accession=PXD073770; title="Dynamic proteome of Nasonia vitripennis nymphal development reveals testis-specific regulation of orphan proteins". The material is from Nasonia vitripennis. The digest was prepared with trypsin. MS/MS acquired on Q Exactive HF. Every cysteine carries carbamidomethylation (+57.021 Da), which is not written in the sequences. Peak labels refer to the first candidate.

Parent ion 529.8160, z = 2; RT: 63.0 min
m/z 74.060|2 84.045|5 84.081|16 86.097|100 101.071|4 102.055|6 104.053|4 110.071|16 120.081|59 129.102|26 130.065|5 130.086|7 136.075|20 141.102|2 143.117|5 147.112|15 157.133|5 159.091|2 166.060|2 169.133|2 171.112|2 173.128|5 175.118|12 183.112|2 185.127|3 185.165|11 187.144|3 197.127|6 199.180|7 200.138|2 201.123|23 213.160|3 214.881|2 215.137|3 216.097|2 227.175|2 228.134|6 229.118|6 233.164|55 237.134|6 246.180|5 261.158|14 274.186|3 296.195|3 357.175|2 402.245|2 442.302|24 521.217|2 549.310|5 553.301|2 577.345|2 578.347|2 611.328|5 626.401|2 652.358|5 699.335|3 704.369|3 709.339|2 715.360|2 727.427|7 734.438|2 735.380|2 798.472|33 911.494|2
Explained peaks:
mz,ion
147.112,y1
246.180,y2
442.302,y4
727.427,y7
798.472,y8
261.158,b2
129.102,y1-H2O
130.086,y1-NH3
233.164,a2
143.117,int GL-CO
157.133,int IA-CO
169.133,int PV-CO
171.112,int GL
185.127,int IA
197.127,int PV
201.123,int LD-CO
229.118,int LD
296.195,int PVV
357.175,int AGLD
84.081,immonium K-NH3
86.097,immonium L/I
120.081,immonium F
Top hit: FIAGLDPVVK (98%)
PTMs: none; Calculated monoisotopic mass: 1057.6172 Da; Explained intensity: 70%; Bonds covered: 5 of 9; Organism: Nasonia vitripennis; Observed mass: 1057.617 Da; Order not shown by the fragments: F1-I2, G4-D6, P7-V8